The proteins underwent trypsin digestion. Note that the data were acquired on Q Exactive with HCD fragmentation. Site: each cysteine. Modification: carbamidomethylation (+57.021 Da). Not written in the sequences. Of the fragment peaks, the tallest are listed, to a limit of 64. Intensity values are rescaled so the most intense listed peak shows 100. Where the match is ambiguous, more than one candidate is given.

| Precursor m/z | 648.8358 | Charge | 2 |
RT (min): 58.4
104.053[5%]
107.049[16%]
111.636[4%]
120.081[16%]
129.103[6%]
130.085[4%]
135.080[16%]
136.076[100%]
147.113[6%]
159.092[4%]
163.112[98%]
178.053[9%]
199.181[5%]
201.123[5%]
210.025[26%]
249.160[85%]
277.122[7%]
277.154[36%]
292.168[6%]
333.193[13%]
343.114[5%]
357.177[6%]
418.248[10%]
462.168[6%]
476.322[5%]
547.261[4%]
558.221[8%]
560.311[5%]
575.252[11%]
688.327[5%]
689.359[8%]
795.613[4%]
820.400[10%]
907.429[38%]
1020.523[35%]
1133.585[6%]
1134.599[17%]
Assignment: YLLSMENLWK (confidence 99%)
Monoisotopic mass: 1295.6584 Da | Intensity explained: 58%
Peak annotations:
104.05: Imm-M
129.10: y1-H2O
130.09: y1-NH3
136.08: Imm-Y
147.11: y1
159.09: Imm-W
201.12: internal LS
249.16: a2
277.15: b2
333.19: y2
357.18: internal ENL
462.17: internal SMEN
560.31: y4
689.36: y5
820.40: y6
907.43: y7
1020.52: y8
1133.59: y9